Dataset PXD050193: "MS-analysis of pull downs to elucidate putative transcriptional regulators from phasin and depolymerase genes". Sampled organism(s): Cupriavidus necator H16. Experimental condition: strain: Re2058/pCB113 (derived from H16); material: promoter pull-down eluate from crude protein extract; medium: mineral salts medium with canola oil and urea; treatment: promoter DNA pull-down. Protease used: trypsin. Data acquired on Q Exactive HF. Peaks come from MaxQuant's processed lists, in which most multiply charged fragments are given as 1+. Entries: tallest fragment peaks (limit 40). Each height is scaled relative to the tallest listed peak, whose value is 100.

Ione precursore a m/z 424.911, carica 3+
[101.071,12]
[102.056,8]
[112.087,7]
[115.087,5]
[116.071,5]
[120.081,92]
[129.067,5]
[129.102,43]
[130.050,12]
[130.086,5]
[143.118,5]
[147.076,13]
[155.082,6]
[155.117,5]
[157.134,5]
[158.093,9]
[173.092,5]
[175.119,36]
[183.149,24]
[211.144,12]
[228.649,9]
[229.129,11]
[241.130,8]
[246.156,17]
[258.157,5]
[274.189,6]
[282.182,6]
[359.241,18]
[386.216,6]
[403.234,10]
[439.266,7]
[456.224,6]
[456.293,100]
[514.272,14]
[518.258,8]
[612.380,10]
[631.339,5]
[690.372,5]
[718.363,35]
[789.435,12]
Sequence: TRQQFGVPIAR
Certainty: near certain
Other contenders: n/a
Elemental formula: C56H93N19O15; Theoretical neutral mass: 1271.7099 Da; Share of listed intensity explained: 73%; Backbone bonds with an ion: 9 of 10; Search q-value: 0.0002; Taxon: Cupriavidus necator
Peak labels: 175.119 -> y_1 | 246.156 -> y_2 | 359.241 -> y_3 | 456.293 -> y_4 | 228.649 -> y_4²⁺ | 612.380 -> y_6 | 258.157 -> b_2 | 386.216 -> b_3 | 514.272 -> b_4 | 718.363 -> b_6 | 158.093 -> y_1-NH3 | 229.129 -> y_2-NH3 | 439.266 -> y_4-NH3 | 241.130 -> b_2-NH3 | 690.372 -> a_6 | 183.149 -> internal PI-CO | 211.144 -> internal PI | 282.182 -> internal PIA | 101.071 -> imm Q | 112.087 -> imm R-NH3 | 120.081 -> imm F